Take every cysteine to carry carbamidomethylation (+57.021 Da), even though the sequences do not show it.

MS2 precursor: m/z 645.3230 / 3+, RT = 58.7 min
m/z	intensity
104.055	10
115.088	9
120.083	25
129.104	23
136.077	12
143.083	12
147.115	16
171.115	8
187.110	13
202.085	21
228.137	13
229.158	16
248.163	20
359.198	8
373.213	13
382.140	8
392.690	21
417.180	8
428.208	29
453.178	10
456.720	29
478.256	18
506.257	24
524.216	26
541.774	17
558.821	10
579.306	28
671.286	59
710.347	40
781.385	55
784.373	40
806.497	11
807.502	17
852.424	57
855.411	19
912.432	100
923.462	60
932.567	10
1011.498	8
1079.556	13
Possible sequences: {"DHEAAFLAGVAAAMTTETK": "secure, 99%"}
Elemental formula: C83H132N22O29S | Theoretical neutral mass: 1932.9251 Da | Backbone bonds with an ion: 15 of 18 | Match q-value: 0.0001 | From protein: BMP family protein (RAK27_09345, A0AAW9JQV6) | Species: Carnobacterium maltaromaticum | Neutral mass: 1932.947 Da | Order not shown by the fragments: D1-E3, T16-E17
Ion assignments: imm(M) at 104.06, internal AA-CO at 115.09, imm(F) at 120.08, y1-H2O+ at 129.10, internal AA at 143.08, y1+ at 147.12, internal VA at 171.12, internal AGV at 228.14, y2+ at 248.16, y3-H2O+ at 359.20, b3+ at 382.14, b7++ at 392.69, b8++ at 428.21, b4+ at 453.18, b9++ at 456.72, y4+ at 478.26, b10++ at 506.26, b5+ at 524.22, b11++ at 541.77, y5+ at 579.31, b6+ at 671.29, y6+ at 710.35, y7+ at 781.39, b7+ at 784.37, y8+ at 852.42, b8+ at 855.41, b9+ at 912.43, y9+ at 923.46, b10+ at 1011.50, y11+ at 1079.56

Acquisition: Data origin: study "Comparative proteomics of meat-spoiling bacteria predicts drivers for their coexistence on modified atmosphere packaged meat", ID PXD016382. Experimental condition: material: bacterial cells; medium: meat simulation medium; time: exponential growth phase. The enzyme used for digestion was trypsin. Instrument used: Q Exactive HF-X. Fragmentation used: HCD.